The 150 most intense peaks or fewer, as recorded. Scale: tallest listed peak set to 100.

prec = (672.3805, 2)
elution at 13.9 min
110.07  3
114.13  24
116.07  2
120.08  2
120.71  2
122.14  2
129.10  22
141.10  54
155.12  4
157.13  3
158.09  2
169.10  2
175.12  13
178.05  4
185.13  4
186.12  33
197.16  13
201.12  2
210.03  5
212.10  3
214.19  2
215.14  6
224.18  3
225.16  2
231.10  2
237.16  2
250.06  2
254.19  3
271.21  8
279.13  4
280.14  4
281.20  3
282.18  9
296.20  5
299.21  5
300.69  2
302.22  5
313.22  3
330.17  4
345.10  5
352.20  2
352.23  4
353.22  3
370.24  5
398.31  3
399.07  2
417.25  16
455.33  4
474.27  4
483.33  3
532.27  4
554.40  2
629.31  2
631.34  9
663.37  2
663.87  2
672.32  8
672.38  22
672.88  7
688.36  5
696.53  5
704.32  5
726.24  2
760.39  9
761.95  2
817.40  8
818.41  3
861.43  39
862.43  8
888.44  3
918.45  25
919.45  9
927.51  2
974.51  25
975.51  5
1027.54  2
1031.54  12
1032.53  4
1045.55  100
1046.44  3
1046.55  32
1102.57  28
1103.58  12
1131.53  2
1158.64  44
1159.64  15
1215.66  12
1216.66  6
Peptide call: (cam)-KLAITEVDLER, low; else K(cam)LAITEVDLER, low
The site of the modification is ambiguous.
Neutral mass: 1342.746 Da
Fragment matches under the best match: LA-CO internal 157.13; y1-NH3 158.09; y1 175.12; LA internal 185.13; b1 186.12; IT internal 215.14; TE internal 231.10; a2 271.21; b2-H2O 281.20; b2-NH3 282.18; b2 299.21; TEV internal 330.17; b3-H2O 352.23; b3-NH3 353.22; b3 370.24; y3 417.25; a4 455.33; b4 483.33; y4 532.27; y5 631.34; precursor-H2O++ 663.37; precursor-H2O++ isotope 663.87; precursor++ 672.38; precursor++ isotope 672.88; y6 760.39; y7 861.43; y7 isotope 862.43; b8 927.51; y8 974.51; y8 isotope 975.51; y9-H2O 1027.54; y9 1045.55; y9 isotope 1046.55; y10 1158.64; y10 isotope 1159.64

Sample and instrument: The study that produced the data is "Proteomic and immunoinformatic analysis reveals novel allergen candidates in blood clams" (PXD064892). Digestion: trypsin. The instrument in this experiment was Orbitrap Exploris 240.